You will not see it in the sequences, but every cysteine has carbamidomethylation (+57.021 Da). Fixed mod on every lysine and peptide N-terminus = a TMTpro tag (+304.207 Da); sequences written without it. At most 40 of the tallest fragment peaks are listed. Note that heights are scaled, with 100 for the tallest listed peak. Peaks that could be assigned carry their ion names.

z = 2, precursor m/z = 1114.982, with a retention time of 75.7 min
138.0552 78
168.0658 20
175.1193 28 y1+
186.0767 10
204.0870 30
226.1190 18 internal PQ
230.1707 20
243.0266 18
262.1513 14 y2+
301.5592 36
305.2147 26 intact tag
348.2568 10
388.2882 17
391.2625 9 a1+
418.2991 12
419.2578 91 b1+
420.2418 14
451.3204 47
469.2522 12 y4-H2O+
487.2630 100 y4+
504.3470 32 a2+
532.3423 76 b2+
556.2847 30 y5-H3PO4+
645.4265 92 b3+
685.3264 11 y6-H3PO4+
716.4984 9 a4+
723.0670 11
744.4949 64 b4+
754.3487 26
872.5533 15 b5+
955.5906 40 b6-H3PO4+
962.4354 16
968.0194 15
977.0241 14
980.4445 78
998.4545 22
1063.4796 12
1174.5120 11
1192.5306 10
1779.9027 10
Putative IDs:
#1 NILVQT[+79.9663]PES[+79.9663]ES[+79.9663]PQSR (confidence 98%)
PTMs: phosphorylation on T6, phosphorylation on S9 and phosphorylation on S11
Formula: C78[13C]7H145N22[15N]2O39P3
Calculated mass: 2227.9489 Da
Share of listed intensity explained: 55%
Bond coverage: 8 of 14
Taxon: Mus musculus
Residues whose order the peaks leave open: T6-S11, P12-Q13

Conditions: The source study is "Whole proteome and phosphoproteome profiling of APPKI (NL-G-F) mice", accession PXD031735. Sample: Mus musculus. Conditions of this sample: material: brain. Protease for the digest: trypsin. Acquired on Q Exactive HF with HCD.